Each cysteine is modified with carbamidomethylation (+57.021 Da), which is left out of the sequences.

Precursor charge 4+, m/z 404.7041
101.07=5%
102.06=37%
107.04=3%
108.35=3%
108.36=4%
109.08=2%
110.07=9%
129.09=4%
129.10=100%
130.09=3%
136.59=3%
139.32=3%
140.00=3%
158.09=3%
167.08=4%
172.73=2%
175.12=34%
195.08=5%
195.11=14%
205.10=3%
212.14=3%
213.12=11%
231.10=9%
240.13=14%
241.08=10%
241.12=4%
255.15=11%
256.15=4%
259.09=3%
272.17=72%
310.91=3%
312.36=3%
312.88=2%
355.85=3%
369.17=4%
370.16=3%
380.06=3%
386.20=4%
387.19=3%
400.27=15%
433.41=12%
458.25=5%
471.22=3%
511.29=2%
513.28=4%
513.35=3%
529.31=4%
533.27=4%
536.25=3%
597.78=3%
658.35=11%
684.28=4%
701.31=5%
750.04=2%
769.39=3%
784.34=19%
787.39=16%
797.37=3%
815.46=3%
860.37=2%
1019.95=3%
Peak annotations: 175.12 -> y1+ +R, 272.17 -> y2+ +P, 136.59 -> y2++, 400.27 -> y3+ +K, 529.31 -> y4+ +E, 658.35 -> y5+ +E, 787.39 -> y6+ +E, 458.25 -> y7++ +K, 387.19 -> b3+ +KEE, 701.31 -> b6+ +EGQ, 158.09 -> y1-NH3+, 255.15 -> y2-NH3+, 511.29 -> y4-H2O+, 256.15 -> y4-H2O++, 769.39 -> y6-H2O+, 513.28 -> y8-H2O++, 240.13 -> b2-H2O+, 241.12 -> b2-NH3+, 369.17 -> b3-H2O+, 370.16 -> b3-NH3+, 684.28 -> b6-NH3+, 471.22 -> b8-NH3++, 231.10 -> internal EE-CO, 241.08 -> internal EE-H2O, 259.09 -> internal EE, 386.20 -> internal QKE, 101.07 -> imm. Q, 102.06 -> imm. E
Plausible peptides: {"KEEEGQKEEEKPR": "99%"}
Theoretical neutral mass: 1614.7849 Da
Intensity explained: 55%
Backbone bonds with an ion: 8 of 12
Taxon: Mus musculus
Measured neutral mass: 1614.787 Da

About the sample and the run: In terms of species, the sample is from Mus musculus. Experimental condition: strain: C57BL/6J; material: hippocampus; time: 7 days after status epilepticus induction. The proteins underwent trypsin digestion. MS used: Q Exactive.